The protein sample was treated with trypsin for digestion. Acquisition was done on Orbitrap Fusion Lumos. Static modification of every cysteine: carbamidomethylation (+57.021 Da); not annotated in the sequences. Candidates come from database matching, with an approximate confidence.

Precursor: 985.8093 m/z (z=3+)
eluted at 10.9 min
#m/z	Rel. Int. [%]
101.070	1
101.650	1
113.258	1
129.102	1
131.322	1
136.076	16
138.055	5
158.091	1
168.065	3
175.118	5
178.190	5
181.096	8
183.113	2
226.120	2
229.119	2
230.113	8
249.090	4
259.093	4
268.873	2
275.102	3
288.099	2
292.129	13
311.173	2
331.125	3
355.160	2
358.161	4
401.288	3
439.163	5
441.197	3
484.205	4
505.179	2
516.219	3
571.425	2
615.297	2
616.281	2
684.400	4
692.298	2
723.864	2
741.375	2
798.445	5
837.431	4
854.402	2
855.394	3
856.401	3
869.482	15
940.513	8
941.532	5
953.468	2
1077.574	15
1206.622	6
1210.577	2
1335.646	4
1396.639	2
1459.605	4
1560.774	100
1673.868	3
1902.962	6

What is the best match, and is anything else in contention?
#1 YQM[+15.9949]TGVEEVTQIPQEEHAANGPELLR [0.99]

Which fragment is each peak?
y1 (175.118), y3 (401.288), y6 (684.400), y7 (798.445), y8 (869.482), y9 (940.513), y10 (1077.574), y11 (1206.622), y14 (1560.774), y15 (1673.868), y15(2+) (837.431), y17 (1902.962), b2 (292.129), b3 (439.163), y1-NH3 (158.091), b2-NH3 (275.102), PQ internal (226.120), VE internal (229.119), TQ internal (230.113), M[+15.9949]T internal (249.090), EE internal (259.093), PQE internal (355.160), VEE internal (358.161), PQEE internal (484.205), PQEEHA internal (692.298), imm(Q) (101.070), imm(Y) (136.076)

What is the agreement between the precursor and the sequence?
Error -0.7 ppm vs. calculated m/z 985.8099.

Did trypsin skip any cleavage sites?
There are none.